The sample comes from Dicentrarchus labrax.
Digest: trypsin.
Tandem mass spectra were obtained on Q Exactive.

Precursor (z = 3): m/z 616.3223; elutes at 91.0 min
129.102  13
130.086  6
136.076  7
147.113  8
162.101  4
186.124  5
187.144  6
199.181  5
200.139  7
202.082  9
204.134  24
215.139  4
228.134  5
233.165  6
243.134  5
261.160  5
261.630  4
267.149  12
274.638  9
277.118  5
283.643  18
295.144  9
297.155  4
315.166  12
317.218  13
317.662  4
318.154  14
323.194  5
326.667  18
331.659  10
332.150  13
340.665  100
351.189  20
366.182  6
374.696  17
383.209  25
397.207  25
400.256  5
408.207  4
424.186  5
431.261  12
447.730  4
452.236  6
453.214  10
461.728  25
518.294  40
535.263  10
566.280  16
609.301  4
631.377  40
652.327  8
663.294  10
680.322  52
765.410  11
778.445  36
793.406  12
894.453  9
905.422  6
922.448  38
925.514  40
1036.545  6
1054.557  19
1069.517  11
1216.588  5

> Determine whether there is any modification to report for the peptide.
None to report.

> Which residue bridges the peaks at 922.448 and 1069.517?
A gap of 147.069 fits phenylalanine (F), residue mass 147.068.

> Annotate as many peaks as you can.
y1 = 147.113, y2 = 204.134, y3 = 317.218, y4 = 431.261, y5 = 518.294, y6 = 631.377, y7 = 778.445, y8 = 925.514, y9 = 1054.557, b3 = 351.189, b4 = 452.236, b5 = 566.280, b5²⁺ = 283.643, b6 = 680.322, b6²⁺ = 340.665, b7 = 793.406, b7²⁺ = 397.207, b8 = 922.448, b8²⁺ = 461.728, b9 = 1069.517, b9²⁺ = 535.263, b10 = 1216.588, y1-H2O = 129.102, y1-NH3 = 130.086, y2-H2O = 186.124, y9-H2O = 1036.545, b5-H2O²⁺ = 274.638, b6-NH3 = 663.294, b6-H2O²⁺ = 331.659, b6-NH3²⁺ = 332.150, b8-NH3 = 905.422, b8-NH3²⁺ = 453.214, a3 = 323.194, a6 = 652.327, a7 = 765.410, a8 = 894.453, internal-NL-CO = 200.139, internal-SN = 202.082, internal-LE-CO = 215.139, internal-NL = 228.134, internal-FL-CO = 233.165, internal-LE = 243.134, internal-FL = 261.160, internal-FF-CO = 267.149, internal-EF = 277.118, internal-FF = 295.144, internal-LSN-H2O = 297.155, internal-LSN = 315.166, internal-EFF = 424.186

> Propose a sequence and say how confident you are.
RGHTNNLEFFLSNIGK (confidence 99%)

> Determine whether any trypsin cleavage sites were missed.
The missed-cleavage count is 1, with no cut after R1.

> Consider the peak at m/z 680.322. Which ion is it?
Assignment for m/z 680.322: b6, i.e. the first 6 residues (RGHTNN), charge 1+.

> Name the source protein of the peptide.
Fatty acid synthase (A0A8C4H7B7), residues 823 to 838 (not unique: other genes encoding it, 6).